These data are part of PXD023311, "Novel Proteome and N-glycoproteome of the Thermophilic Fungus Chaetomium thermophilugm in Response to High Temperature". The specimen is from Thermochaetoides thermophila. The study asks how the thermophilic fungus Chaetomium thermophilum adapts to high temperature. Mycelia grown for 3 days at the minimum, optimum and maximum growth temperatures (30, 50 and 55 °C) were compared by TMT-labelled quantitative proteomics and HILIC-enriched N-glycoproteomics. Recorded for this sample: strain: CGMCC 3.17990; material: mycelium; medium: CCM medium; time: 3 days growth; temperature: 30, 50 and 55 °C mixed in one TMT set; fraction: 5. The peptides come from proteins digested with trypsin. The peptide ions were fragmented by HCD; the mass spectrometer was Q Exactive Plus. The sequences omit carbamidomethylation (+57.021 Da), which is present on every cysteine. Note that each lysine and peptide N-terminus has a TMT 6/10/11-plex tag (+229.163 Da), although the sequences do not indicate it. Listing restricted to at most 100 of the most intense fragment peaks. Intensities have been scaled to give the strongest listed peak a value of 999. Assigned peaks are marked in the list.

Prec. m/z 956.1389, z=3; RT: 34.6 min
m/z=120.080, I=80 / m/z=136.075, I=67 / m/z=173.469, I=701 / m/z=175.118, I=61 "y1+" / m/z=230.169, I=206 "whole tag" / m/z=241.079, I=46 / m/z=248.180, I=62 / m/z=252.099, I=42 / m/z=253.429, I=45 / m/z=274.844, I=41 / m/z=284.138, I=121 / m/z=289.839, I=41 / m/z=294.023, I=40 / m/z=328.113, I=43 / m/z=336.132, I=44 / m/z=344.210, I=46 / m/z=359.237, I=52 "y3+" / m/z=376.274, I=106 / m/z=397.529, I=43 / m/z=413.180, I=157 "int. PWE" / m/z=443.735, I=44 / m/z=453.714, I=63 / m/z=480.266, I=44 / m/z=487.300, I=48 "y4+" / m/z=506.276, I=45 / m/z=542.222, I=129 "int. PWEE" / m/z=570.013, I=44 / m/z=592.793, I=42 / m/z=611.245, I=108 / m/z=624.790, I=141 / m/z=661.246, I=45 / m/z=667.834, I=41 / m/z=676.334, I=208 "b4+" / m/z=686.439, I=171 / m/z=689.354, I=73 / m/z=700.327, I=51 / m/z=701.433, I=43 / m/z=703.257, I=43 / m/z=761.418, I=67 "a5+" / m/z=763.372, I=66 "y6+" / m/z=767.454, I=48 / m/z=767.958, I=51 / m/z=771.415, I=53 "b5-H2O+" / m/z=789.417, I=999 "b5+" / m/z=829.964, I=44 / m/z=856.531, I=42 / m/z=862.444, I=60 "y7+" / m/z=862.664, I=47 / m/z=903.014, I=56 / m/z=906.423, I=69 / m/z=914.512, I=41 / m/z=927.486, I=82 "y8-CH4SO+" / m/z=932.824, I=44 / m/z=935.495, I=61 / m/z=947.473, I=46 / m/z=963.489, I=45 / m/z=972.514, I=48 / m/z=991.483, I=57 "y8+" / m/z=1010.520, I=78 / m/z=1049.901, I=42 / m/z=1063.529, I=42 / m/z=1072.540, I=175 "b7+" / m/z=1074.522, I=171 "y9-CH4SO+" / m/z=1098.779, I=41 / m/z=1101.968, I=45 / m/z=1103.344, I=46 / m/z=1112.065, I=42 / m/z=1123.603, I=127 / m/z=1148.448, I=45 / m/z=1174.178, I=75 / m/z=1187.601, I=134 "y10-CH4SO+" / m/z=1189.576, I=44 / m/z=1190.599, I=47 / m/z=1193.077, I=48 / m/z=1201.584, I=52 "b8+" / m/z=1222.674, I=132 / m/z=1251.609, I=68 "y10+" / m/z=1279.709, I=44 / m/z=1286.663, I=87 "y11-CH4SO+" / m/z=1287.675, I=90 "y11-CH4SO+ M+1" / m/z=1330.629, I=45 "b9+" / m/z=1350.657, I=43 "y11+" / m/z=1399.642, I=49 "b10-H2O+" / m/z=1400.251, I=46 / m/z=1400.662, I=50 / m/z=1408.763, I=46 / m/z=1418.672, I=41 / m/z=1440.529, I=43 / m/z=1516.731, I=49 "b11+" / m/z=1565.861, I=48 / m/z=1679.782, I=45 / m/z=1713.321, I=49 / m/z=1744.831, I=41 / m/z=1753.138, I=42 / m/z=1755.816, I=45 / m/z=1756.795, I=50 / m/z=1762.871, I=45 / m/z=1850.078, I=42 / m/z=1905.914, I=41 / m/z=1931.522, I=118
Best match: ESETLPWEESVVIM[+15.9949]EVM[+15.9949]EQALR - secure, 99%
Elemental formula: C121[13C]4H201N28[15N]O43S2; Calculated mass: 2865.3979 Da; Mass error: -1.1 ppm; Cleavages seen: 13 of 21; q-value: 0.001; Protein match: D-xylose 1-dehydrogenase (NADP(+), D-xylono-1,5-lactone-forming) (CTHT_0008410, G0S017)